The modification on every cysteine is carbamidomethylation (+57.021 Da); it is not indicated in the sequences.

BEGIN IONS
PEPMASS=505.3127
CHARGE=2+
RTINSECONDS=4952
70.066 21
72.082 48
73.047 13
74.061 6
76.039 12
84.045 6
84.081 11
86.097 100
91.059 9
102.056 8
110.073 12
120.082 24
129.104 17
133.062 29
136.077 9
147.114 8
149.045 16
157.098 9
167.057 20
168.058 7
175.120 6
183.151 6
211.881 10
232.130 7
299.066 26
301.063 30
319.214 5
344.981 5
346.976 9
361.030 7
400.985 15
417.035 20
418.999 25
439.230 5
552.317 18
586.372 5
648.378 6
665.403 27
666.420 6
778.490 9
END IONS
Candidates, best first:
1. IPINNIIVGG: 99%
Mods: none
Molecular formula: C46H80N12O13
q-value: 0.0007
Protein match: Protein transport protein Sec61 subunit gamma (SEC61G, P60059)
Position in protein: 59-68
Stretches of unproven order: I1-N5
Peaks accounted for: 86.097 [imm. L/I]; 72.082 [imm. V]; 133.062 [y2]; 665.403 [b6]; 70.066 [imm. P]; 552.317 [b5]; 129.104 [internal-VG-CO]; 76.039 [y1]; 157.098 [internal-VG]; 778.490 [b7]; 232.130 [y3]; 183.151 [a2]; 648.378 [b6-NH3]; 439.230 [internal-PINN]

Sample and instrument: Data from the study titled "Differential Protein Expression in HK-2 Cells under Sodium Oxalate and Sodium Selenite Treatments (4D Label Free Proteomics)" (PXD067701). Species sampled: Homo sapiens. Experimental condition: strain: HK-2; material: cells. The peptides result from digestion with trypsin. Instrument and fragmentation method: Q Exactive, HCD.